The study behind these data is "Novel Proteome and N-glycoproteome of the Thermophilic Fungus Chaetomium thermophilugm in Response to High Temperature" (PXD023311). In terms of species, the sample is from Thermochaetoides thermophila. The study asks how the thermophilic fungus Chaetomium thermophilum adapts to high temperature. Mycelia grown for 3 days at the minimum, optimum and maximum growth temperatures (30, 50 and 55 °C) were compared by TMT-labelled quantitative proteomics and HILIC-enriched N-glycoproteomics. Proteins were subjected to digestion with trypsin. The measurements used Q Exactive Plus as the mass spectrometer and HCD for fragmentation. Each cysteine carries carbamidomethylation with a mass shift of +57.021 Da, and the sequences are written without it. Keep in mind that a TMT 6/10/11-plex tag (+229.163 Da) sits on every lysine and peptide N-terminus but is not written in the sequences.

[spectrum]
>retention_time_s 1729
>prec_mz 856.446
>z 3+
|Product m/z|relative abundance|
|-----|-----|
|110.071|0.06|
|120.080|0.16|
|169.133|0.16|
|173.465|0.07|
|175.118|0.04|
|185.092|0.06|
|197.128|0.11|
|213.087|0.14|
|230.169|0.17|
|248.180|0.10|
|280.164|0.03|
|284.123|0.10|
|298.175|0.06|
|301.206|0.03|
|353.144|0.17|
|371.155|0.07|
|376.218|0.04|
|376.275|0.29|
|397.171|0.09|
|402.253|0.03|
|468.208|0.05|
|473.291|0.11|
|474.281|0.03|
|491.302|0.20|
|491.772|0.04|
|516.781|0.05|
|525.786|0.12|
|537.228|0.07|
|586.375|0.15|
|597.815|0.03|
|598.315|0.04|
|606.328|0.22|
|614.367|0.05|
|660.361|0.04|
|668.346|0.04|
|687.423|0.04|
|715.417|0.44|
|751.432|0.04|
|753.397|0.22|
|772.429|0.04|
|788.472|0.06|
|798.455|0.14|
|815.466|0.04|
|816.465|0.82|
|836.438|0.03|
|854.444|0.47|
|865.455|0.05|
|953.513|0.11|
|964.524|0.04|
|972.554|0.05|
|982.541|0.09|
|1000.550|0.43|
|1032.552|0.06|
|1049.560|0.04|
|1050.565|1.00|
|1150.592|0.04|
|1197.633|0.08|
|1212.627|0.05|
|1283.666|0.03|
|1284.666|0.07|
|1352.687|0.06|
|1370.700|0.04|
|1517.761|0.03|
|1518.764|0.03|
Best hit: ATALETPSPDASFPVTFDDK [confident]
PTMs: only the fixed ones
Formula: C110[13C]8H181N23[15N]2O38
Taxon: Chaetomium thermophilum
Precursor neutral mass: 2566.316 Da
Assigned peaks: 120.080: Imm-F | 169.133: int PV-CO | 185.092: int PS | 197.128: int PV | 213.087: int PD | 230.169: cleaved tag | 280.164: int PVT-H2O | 284.123: int PDA | 298.175: int PVT | 301.206: b(1) | 371.155: int SPDA | 376.275: y(1) | 397.171: int PSPD | 402.253: b(2) | 468.208: int PSPDA | 473.291: b(3) | 491.302: y(2) | 516.781: y(7)-H2O++ | 525.786: y(7)++ | 586.375: b(4) | 606.328: y(3) | 687.423: a(5) | 715.417: b(5) | 753.397: y(4) | 788.472: a(6) | 798.455: b(6)-H2O | 816.465: b(6) | 836.438: y(5)-H2O | 854.444: y(5) | 953.513: y(6) | 972.554: a(8) | 982.541: b(8)-H2O | 1000.550: b(8) | 1032.552: y(7)-H2O | 1050.565: y(7) | 1197.633: y(8) | 1212.627: b(10) | 1283.666: b(11) | 1284.666: y(9) | 1352.687: b(12)-H2O | 1370.700: b(12) | 1517.761: b(13) | 1518.764: b(13) isotope